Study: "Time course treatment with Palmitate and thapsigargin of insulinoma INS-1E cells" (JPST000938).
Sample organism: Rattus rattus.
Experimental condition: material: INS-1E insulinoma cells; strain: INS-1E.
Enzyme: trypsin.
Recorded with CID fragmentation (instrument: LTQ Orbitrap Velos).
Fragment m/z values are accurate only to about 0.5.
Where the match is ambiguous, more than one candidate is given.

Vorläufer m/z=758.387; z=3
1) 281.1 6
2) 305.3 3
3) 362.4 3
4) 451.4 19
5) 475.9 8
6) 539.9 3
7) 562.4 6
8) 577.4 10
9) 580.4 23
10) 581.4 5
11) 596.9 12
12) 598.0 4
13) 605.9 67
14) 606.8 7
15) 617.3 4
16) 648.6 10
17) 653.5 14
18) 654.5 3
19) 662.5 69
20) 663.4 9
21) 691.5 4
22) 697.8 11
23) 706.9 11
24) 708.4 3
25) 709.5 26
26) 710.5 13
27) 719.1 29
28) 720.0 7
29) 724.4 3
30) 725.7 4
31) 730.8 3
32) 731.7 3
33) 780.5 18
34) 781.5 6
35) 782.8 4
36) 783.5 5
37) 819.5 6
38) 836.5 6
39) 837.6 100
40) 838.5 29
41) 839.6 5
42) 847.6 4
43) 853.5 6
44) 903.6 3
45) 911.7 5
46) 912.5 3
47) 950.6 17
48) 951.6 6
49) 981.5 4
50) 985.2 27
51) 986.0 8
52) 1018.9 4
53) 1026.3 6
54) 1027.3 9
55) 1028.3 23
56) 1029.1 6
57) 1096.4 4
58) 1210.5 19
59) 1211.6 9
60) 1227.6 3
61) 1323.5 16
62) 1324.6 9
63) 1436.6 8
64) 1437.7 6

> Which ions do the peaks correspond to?
451.4	y1 +K[iTRAQ8plex]
580.4	y2 +E
709.5	y3 +E
780.5	y4 +A
837.6	y5 +G
950.6	y6 +I
475.9	y6++
362.4	b1 +[iTRAQ8plex]-G
724.4	b5
853.5	b6 +E
981.5	b7 +Q
1096.4	b8 +D
577.4	b9++ +G
1210.5	b10 +G
605.9	b10++
1323.5	b11 +L
662.5	b11++
1436.6	b12 +I
719.1	b12++
847.6	b15++ +GAE
562.4	y2-H2O
691.5	y3-H2O
819.5	y5-H2O
539.9	b8-H2O++
596.9	b10-H2O++
653.5	b4 or b11-H2O++
581.4	y2 13C
710.5	y3 13C
781.5	y4 13C
838.5	y5 13C
951.6	y6 13C
1211.6	b10 13C
1324.6	b11 13C
1437.7	b12 13C

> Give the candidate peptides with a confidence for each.
#1 [iTRAQ8plex]-GSGM[Oxidation]AEQDGGLIGAEEK[iTRAQ8plex] | 0.99

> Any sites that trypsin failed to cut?
There are none.